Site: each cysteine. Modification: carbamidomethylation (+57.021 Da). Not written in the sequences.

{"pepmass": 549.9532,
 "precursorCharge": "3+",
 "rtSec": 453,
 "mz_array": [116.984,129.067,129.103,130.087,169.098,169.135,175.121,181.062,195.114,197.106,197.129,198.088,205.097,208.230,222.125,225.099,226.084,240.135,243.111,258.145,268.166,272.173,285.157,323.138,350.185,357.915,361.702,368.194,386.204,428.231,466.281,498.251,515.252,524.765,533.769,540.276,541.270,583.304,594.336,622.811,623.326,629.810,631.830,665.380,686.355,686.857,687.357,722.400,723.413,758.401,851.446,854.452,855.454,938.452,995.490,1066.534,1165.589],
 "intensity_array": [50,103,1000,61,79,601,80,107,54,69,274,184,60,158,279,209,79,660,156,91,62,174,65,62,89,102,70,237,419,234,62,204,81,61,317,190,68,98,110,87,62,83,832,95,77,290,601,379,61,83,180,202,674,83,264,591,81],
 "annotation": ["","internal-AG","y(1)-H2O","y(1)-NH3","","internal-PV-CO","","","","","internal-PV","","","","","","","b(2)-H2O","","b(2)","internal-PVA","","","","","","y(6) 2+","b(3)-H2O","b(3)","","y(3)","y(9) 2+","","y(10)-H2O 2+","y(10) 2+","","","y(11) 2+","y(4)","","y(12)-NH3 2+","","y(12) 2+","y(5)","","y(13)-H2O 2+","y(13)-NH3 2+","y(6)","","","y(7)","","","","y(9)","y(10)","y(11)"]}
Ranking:
- EKQPVAGSEGAQYRK (prob. 99%)
Molecular formula: C70H114N22O24 | Error: +0.1 ppm | Intensity explained: 66% | Backbone bonds with an ion: 10 of 14 | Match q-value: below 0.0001 | Protein: Testin (TES, Q9UGI8) | Species: Homo sapiens | Measured neutral mass: 1646.838 Da

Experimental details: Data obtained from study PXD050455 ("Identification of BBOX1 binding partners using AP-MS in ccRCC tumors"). Derived from Homo sapiens. Sample conditions: material: cell-derived xenograft tumor; extract: HA-agarose immunoprecipitate, tryptic digest. The peptides come from proteins digested with trypsin. Recorded with HCD fragmentation (instrument: Q Exactive HF).